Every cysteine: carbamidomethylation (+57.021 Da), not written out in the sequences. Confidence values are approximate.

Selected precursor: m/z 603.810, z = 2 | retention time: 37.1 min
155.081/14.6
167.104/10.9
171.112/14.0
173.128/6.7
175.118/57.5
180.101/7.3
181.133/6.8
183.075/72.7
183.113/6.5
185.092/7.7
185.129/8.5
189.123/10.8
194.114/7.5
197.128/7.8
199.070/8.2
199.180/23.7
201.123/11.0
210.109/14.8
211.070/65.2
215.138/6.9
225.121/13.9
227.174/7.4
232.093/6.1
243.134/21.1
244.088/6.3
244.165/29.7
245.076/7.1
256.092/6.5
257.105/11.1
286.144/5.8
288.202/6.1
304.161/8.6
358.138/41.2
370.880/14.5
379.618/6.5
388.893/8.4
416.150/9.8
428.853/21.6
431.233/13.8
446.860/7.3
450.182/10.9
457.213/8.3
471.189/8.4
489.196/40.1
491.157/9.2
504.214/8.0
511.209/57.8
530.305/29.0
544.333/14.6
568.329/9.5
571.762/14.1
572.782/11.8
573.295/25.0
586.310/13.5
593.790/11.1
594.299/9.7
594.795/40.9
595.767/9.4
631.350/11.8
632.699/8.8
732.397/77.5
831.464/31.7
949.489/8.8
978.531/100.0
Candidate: [+42.0106]-GEFVTTVQQR
Chance of being right: 99%
Mods: acetylation on the N-terminus | Formula: C52H83N15O18 | Cleavages seen: 7 of 9 | Organism: Homo sapiens
Peak labels:
internal VT-CO	173.128
y1	175.118
internal VT-H2O	183.113
internal VT	201.123
b2-H2O	211.070
b3-H2O	358.138
y3	431.233
y4	530.305
y5	631.350
y6	732.397
y7	831.464
y8	978.531

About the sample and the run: The sample under study is from Homo sapiens. Conditions of this sample: material: monocyte culture supernatant (secretome); method: SDS-PAGE in-gel digest, nanoLC-MS/MS Q Exactive HCD, label-free. For digestion, trypsin was used. Frag. method: HCD.